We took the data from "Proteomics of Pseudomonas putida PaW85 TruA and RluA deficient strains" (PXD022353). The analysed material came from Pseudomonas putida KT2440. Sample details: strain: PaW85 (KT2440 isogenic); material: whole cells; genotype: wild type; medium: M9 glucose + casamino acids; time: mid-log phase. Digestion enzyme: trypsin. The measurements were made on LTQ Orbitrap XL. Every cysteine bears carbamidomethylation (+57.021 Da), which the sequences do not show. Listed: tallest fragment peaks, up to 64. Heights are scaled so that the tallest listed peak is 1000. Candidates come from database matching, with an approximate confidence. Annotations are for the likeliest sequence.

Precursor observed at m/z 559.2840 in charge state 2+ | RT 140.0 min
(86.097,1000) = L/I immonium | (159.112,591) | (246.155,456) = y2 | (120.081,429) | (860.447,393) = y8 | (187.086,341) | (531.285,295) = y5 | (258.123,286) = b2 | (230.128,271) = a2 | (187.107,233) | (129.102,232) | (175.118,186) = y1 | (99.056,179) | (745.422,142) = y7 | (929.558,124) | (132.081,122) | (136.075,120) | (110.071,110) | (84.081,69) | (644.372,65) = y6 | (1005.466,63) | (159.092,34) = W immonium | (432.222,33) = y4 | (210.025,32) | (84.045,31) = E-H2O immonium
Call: AWDTLVGEAR
Posterior probability: 0.70
Could also be: AWDTLVADAR - 0.15